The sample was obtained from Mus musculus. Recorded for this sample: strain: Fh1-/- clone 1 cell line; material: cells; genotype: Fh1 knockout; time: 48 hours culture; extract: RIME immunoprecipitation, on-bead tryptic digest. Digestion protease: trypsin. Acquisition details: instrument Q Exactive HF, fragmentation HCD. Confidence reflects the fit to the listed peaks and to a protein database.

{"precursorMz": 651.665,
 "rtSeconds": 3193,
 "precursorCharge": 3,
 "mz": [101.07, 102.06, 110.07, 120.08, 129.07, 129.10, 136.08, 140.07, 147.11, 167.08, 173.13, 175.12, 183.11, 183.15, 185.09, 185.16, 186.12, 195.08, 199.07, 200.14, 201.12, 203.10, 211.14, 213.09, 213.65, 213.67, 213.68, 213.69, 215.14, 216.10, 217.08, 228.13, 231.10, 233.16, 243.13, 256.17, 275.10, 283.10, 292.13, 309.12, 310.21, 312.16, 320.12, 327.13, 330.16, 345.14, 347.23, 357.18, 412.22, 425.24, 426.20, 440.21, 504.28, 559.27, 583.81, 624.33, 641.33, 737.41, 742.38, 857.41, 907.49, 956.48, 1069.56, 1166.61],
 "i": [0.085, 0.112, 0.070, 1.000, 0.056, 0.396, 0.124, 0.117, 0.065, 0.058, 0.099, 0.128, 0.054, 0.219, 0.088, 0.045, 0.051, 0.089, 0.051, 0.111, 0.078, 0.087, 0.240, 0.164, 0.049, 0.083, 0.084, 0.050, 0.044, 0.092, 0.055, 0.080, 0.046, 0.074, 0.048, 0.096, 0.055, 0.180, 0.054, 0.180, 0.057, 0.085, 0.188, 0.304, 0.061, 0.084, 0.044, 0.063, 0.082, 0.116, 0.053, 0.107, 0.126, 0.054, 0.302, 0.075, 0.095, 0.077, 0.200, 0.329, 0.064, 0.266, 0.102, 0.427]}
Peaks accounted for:
mz,ion
102.06,a1+
110.07,H immonium
175.12,y1+
203.10,a2+
213.09,b2-H2O+
231.10,b2+
310.21,int(PLV)
312.16,int(LES-H2O)
327.13,b3-H2O+
330.16,int(LES)
345.14,b3+
357.18,int(NLE)
425.24,int(PLVD)
440.21,b4-H2O+
504.28,y3+
583.81,y9++
641.33,y4+
742.38,y5+
857.41,y6+
956.48,y7+
1069.56,y8+
1166.61,y9+
Putative peptide: ETNLESLPLVDTHSK[Glutaryl]R (confidence 90%)
Molecular formula: C83H137N23O31
Intensity explained: 41%
Bond coverage: 10 of 15
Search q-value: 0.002
Protein match: Vimentin (Vim, P20152)
Position in protein: 425-440
Order not fixed by the main ion series: E1-T2, L4-L7, S14-K15